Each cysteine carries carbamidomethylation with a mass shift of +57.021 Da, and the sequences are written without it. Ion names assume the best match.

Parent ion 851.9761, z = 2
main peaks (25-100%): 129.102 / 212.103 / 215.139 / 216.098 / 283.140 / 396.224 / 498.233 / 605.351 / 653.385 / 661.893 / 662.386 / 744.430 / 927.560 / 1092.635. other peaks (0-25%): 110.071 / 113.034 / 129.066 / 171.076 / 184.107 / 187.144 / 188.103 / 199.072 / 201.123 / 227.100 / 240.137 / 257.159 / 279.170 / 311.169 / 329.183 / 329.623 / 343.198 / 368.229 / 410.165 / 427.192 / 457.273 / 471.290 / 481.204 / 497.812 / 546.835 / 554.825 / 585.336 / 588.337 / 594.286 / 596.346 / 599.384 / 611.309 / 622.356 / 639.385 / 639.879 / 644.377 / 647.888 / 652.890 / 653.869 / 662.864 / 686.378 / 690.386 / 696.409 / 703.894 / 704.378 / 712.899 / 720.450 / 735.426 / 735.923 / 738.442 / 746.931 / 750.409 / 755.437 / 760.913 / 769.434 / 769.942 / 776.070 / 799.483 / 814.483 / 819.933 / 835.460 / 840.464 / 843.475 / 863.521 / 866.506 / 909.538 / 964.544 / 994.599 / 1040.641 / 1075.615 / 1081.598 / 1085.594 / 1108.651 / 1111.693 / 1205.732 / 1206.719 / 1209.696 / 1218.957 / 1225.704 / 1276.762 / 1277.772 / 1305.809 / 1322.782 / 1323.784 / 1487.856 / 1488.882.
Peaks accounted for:
279.170 y2 +IF
622.356 y5 +KNT
750.409 y6 +Q
964.544 y8 +TI
1092.635 y9 +K
1205.732 y10 +I
1276.762 y11 +A
1487.856 y13 +PN
744.430 y13++
216.098 b2 +TN
427.192 b4 +PN
498.233 b5 +A
611.309 b6 +I
840.464 b8 +KT
1081.598 b10 +IQ
1209.696 b11 +K
605.351 b11++
712.899 b13++ +NT
769.434 b14++ +I
1075.615 y9-NH3
735.426 y13-H2O++
735.923 y13-NH3++
199.072 b2-NH3
410.165 b4-NH3
481.204 b5-NH3
594.286 b6-NH3
596.346 b11-H2O++
703.894 b13-H2O++
704.378 b13-NH3++
188.103 a2
184.107 internal NP-CO
187.144 internal TI-CO
212.103 internal NP
215.139 internal TI
257.159 internal QK
283.140 internal PNA
311.169 internal NTI-H2O
329.183 internal NTI
343.198 internal TIQ
396.224 internal PNAI
457.273 internal KNTI
471.290 internal KTIQ
769.942 b14++ isotope
1277.772 y11 isotope
Candidates: {"TNPNAIKTIQKNTIF": "very high"}
Molecular formula: C76H127N21O23; Bond coverage: 11 of 14; Protein: Phosphoenolpyruvate carboxykinase, cytosolic [GTP] (PCK1, P35558); Protein positions: 343-357; Measured neutral mass: 1701.938 Da

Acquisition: Species: Homo sapiens. The method of fragmentation was HCD.